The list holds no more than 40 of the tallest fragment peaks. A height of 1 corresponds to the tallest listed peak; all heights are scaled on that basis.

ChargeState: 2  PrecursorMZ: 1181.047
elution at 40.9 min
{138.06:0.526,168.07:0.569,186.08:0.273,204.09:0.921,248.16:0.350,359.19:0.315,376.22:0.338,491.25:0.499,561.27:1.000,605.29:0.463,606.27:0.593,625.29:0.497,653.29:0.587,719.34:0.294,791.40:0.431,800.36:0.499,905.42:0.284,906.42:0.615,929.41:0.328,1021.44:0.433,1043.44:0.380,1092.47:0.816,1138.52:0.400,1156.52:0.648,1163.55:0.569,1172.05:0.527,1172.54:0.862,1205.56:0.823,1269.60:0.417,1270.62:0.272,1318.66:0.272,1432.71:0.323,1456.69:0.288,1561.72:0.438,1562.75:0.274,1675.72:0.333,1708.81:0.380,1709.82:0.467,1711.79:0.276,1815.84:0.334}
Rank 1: ELTDGHFENILADN(+0.98)SVNDQTK (0.70) or ELTDGHFENILADNSVN(+0.98)DQTK (0.30)
Same sequence; the site is what is uncertain.
Species: Bos taurus; Observed mass: 2360.079 Da
Fragment matches under the best match: 248.16 y2, 359.19 y3-17, 376.22 y3, 491.25 y4, 605.29 y5, 625.29 a6, 653.29 b6, 719.34 b13-18(2+), 791.40 y7, 800.36 b7, 906.42 y8, 929.41 b8, 1021.44 y9, 1043.44 b9, 1092.47 y10, 1138.52 b10-18, 1156.52 b10, 1172.05 prec-18(2+), 1172.54 prec-17(2+), 1205.56 y11, 1269.60 b11, 1318.66 y12, 1432.71 y13, 1561.72 y14, 1708.81 y15, 1709.82 y15 iso1

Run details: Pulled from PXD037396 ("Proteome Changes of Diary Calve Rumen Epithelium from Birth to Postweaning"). The sample was prepared from Bos taurus. Recorded for this sample: strain: Holstein; material: rumen epithelium. For digestion, trypsin was used. Run on Q Exactive HF, fragmented with HCD.